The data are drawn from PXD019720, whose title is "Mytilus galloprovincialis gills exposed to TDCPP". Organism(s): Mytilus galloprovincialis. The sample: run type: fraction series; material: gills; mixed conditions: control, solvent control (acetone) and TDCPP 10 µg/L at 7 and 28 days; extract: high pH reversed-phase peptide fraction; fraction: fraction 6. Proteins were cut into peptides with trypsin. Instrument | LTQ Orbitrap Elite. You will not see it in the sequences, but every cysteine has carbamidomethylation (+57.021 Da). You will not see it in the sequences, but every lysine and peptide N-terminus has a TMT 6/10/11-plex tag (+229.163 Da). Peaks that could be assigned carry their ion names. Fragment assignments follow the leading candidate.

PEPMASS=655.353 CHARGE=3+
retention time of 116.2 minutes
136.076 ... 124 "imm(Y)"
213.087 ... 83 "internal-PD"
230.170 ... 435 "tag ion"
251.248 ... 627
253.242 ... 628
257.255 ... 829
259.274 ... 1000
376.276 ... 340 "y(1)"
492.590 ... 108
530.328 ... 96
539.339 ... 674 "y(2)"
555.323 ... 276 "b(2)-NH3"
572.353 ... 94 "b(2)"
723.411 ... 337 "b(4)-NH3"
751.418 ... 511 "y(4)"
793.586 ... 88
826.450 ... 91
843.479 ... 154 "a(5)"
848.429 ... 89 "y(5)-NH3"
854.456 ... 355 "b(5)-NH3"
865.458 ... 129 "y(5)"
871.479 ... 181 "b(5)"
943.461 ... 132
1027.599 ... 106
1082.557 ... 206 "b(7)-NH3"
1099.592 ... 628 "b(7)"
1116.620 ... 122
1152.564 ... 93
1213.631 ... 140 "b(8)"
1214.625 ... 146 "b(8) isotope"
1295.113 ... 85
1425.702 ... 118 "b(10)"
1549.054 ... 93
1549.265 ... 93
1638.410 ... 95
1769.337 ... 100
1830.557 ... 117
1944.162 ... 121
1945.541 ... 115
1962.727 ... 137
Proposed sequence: WRPAMIDNPDYK (99%)
Molecular formula: C84[13C]8H140N20[15N]2O23S
Calculated mass: 1963.0391 Da
Share of listed intensity explained: 51%
Backbone bonds with an ion: 6 of 11
Protein match: Calnexin (MGAL_10B072032, A0A8B6F1Q0)
Organism: Mytilus galloprovincialis
Precursor neutral mass: 1963.037 Da
Order not fixed by the main ion series: W1-R2, P3-M5, I6-D7, P9-D10